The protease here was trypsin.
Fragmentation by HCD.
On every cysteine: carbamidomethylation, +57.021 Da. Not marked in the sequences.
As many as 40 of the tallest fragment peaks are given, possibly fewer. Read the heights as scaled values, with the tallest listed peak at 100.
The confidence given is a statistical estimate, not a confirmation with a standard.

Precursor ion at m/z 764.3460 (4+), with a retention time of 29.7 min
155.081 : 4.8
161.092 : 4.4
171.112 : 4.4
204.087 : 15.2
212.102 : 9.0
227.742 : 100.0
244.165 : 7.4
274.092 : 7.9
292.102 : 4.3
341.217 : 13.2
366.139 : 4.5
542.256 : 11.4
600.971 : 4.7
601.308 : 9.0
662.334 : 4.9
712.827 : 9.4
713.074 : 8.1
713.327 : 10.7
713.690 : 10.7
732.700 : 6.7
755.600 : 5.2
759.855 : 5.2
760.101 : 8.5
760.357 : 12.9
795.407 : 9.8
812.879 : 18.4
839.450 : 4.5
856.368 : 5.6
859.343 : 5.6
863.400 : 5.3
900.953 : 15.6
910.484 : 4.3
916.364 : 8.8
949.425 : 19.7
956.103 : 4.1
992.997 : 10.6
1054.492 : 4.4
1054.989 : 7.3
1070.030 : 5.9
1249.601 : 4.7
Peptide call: STPTAEAEEAGIGDTPNMEDQAAGHVTQAR, probability 60%
Measured neutral mass: 3053.355 Da
Ion assignments:
161.092	a2
542.256	y15 3+
812.879	y15 2+
839.450	y8
863.400	y16 2+
910.484	y9
949.425	y18 2+
956.103	y28 3+